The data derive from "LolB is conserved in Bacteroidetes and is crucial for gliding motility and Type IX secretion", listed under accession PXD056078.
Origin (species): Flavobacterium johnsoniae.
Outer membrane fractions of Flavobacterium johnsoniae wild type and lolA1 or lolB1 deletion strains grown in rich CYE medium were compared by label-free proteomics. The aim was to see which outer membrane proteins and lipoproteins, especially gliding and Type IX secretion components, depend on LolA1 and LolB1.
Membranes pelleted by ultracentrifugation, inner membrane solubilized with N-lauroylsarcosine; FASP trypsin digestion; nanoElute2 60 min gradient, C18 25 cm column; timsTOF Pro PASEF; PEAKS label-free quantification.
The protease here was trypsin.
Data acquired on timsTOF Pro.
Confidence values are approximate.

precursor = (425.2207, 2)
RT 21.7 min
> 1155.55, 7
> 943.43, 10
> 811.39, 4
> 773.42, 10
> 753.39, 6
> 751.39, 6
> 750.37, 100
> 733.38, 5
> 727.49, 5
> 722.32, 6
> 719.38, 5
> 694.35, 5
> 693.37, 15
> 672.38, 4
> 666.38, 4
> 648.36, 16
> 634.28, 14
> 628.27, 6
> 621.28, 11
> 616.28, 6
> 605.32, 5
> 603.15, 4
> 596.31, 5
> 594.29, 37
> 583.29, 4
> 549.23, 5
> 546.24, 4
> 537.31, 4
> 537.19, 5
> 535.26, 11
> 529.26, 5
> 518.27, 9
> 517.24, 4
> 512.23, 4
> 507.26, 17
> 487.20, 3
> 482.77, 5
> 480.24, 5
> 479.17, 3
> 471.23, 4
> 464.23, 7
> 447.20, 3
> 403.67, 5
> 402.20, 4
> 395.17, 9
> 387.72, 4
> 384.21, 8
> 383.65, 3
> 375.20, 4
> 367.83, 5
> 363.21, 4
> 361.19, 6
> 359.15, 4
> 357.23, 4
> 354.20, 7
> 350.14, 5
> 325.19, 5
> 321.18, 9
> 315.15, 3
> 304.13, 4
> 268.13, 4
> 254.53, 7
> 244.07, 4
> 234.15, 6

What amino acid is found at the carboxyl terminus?
Lysine, i.e. K.

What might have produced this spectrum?
  VGVSWSSK: fairly high, 90%

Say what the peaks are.
* 234.15 = y2
* 321.18 = y3
* 325.19 = b4-H2O
* 507.26 = y4
* 594.29 = y5
* 693.37 = y6
* 750.37 = y7

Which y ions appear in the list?
y2, y3, y4, y5, y6 and y7.

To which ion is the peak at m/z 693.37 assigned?
The signal at m/z 693.37 is annotated y6: the last 6 residues (VSWSSK), charge 1+.

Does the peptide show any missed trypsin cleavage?
The peptide contains none.